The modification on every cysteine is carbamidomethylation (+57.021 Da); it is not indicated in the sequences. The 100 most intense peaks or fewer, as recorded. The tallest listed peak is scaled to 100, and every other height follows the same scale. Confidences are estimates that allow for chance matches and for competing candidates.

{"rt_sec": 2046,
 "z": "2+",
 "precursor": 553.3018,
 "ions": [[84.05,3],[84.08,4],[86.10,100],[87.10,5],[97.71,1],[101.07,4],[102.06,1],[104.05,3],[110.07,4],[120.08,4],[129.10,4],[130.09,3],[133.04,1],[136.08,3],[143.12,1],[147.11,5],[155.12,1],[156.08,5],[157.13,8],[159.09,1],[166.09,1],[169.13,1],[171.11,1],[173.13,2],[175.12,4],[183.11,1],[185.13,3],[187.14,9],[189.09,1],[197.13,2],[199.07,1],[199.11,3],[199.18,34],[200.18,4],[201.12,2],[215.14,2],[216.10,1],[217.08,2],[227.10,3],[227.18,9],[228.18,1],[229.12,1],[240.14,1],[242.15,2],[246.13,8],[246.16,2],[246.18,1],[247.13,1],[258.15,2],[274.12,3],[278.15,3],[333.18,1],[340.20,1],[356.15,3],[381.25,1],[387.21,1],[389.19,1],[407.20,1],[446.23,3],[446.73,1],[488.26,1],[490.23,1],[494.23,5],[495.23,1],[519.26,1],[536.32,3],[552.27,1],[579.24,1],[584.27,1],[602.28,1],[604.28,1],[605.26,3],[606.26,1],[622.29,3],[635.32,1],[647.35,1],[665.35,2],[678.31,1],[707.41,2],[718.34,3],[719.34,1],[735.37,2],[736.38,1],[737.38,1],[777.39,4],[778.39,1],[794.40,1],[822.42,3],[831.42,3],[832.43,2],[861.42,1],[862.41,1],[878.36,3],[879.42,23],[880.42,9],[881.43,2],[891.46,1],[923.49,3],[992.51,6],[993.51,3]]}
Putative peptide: ILGSLQSEMK [almost certain, 99%]
Chemical formula: C47H84N12O16S; Monoisotopic mass: 1104.5849 Da; Explained intensity: 68%; Precursor neutral mass: 1104.589 Da; Order taken from the database: G3-S4
Fragment matches: 147.11 (y1+), 278.15 (y2+), 407.20 (y3+), 494.23 (y4+), 622.29 (y5+), 735.37 (y6+), 879.42 (y8+), 992.51 (y9+), 227.18 (b2+), 129.10 (y1-H2O+), 130.09 (y1-NH3+), 389.19 (y3-H2O+), 604.28 (y5-H2O+), 605.26 (y5-NH3+), 718.34 (y6-NH3+), 861.42 (y8-H2O+), 199.18 (a2+), 143.12 (internal LG-CO), 171.11 (internal LG), 173.13 (internal SL-CO), 183.11 (internal SL-H2O), 189.09 (internal SE-CO), 199.07 (internal SE-H2O), 201.12 (internal SL), 216.10 (internal QS), 217.08 (internal SE), 240.14 (internal LGS-H2O), 242.15 (internal LQ), 258.15 (internal LGS), 84.05 (imm(E-H2O)), 84.08 (imm(K-NH3)), 86.10 (imm(L/I)), 101.07 (imm(Q)), 102.06 (imm(E)), 104.05 (imm(M)), 87.10 (imm(L/I) isotope), 200.18 (a2+ isotope), 228.18 (b2+ isotope), 495.23 (y4+ isotope), 606.26 (y5-NH3+ isotope), 719.34 (y6-NH3+ isotope), 880.42 (y8+ isotope), 881.43 (y8+ 2nd isotope), 993.51 (y9+ isotope)

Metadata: The enzyme used for digestion was trypsin. Spectra were acquired by HCD fragmentation.